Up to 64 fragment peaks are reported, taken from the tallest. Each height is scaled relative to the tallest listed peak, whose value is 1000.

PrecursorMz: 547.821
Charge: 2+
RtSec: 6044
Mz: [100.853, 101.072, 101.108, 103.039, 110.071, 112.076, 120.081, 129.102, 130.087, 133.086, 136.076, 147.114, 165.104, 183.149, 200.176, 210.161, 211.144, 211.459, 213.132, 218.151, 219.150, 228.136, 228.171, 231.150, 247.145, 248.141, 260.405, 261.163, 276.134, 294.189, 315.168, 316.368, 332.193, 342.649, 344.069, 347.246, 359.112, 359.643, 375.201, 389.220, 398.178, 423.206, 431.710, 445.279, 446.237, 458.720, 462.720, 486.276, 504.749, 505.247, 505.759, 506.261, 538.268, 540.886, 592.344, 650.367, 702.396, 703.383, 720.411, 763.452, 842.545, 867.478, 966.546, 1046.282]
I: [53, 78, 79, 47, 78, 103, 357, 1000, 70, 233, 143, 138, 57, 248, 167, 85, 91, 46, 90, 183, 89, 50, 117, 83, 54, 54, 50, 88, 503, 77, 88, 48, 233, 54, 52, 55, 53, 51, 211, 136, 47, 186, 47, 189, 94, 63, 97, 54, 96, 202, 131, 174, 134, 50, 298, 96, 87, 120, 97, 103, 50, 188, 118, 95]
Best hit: KVFQFLNAK
Estimated confidence: 99%
Alternatives: none in contention
Formula: C53H83N13O12 | Source protein: Large ribosomal subunit protein eL24 (RPL24, P83731) | Protein positions: 27-35 | Taxon: Homo sapiens | Order taken from the database: none
What each peak is: 147.114 = y1 | 218.151 = y2 | 332.193 = y3 | 445.279 = y4 | 592.344 = y5 | 720.411 = y6 | 867.478 = y7 | 966.546 = y8 | 228.171 = b2 | 650.367 = b5 | 763.452 = b6 | 129.102 = y1-H2O | 130.087 = y1-NH3 | 315.168 = y3-NH3 | 703.383 = y6-NH3 | 210.161 = b2-H2O | 211.144 = b2-NH3 | 486.276 = b4-NH3 | 101.108 = a1 | 200.176 = a2 | 347.246 = a3 | 375.201 = int(VFQ) | 389.220 = int(QFL) | 423.206 = int(FQF) | 101.072 = Q immonium | 120.081 = F immonium

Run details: Sampled organism(s): Homo sapiens. The peptides were measured without protease digestion. The data were collected using HCD fragmentation.